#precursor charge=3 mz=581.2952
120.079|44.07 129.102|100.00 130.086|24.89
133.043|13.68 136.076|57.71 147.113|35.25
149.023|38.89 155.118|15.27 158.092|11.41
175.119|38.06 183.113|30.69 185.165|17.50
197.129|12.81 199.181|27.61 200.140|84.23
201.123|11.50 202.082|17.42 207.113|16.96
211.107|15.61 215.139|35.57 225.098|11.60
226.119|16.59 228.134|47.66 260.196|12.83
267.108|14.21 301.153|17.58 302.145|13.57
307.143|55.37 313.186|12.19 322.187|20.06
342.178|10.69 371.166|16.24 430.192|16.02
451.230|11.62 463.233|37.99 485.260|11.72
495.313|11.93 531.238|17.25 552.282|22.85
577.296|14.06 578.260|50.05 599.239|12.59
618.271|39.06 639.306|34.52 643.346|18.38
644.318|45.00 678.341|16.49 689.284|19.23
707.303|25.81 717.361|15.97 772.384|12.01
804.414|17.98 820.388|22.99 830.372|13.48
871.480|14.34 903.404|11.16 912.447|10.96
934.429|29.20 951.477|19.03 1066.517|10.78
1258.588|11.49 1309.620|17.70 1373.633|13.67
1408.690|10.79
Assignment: GVIVDKDFSHPQM(ox)PR 90%
PTMs: oxidation on M13; Elemental formula: C76H120N22O23S; Calculated monoisotopic mass: 1740.8617 Da; Cleavages seen: 4 of 14; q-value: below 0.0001; Taxon: Schistosoma mansoni
Peak labels: 129.102 is a2+ | 644.318 is y5+ | 120.079 is Imm-F | 175.119 is y1+ | 951.477 is y8-CH4SO+ | 804.414 is y7-CH4SO+ | 1309.620 is y11-CH4SO+ | 1373.633 is y11+ | 1258.588 is y10+ | 158.092 is y1-NH3+ | 1408.690 is y12-CH4SO+

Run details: Organism(s): Schistosoma mansoni. Recorded for this sample: material: male head; time: adult, 45 days after mouse infection; sex: male. Protein digestion was performed with trypsin.